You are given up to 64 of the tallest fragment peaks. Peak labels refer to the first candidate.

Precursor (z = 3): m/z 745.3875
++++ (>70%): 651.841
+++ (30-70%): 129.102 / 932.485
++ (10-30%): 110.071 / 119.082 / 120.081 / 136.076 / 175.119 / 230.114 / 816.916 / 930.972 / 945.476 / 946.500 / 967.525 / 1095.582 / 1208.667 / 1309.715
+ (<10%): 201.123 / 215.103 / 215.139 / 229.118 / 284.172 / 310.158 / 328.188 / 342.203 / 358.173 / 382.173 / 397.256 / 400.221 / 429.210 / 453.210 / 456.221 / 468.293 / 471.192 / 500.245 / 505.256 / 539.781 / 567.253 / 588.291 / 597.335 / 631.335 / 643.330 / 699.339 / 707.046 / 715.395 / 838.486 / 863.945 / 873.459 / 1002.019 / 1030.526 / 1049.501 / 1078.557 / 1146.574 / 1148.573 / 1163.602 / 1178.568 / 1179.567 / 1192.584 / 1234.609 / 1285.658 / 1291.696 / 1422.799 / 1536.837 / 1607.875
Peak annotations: 175.119 [y1] | 505.256 [y4] | 715.395 [y6] | 651.841 [y11^2] | 707.046 [y18^3] | 215.103 [b2] | 328.188 [b3] | 932.485 [b8] | 945.476 [b16^2] | 1002.019 [b17^2] | 1030.526 [b18^2] | 1285.658 [y11-NH3] | 643.330 [y11-NH3^2] | 863.945 [y15-NH3^2] | 588.291 [b10-NH3^2] | 136.076 [imm Y]
Peptide matches:
1. DVIYAVRDPYGNRPLC[Carbamidomethyl]IGR - very high, 99%
Modifications: carbamidomethylation on C16
Chemical formula: C98H156N30O28S
Error: -0.9 ppm
Backbone bonds with an ion: 9 of 18
From protein: Amidophosphoribosyltransferase (PPAT, Q06203)
Neutral mass: 2233.141 Da
Order not fixed by the main ion series: Y4-D8, P9-R13, P14-L15

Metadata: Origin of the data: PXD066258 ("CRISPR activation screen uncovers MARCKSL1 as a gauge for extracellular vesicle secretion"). The sample originates from Homo sapiens. The study asks how cells balance plasma membrane budding and late endosome fusion in extracellular vesicle release, following up a CRISPRa screen that identified MARCKSL1 as a regulator of CD63 surface display. These runs are gel bands from TurboID proximity biotinylation pull-downs used to find MARCKSL1 interaction partners in human cells. TurboID streptavidin pull-down gel bands; reduction, alkylation, in-gel trypsin digestion. Proteolytic enzyme: trypsin. MS2 fragmentation method: HCD.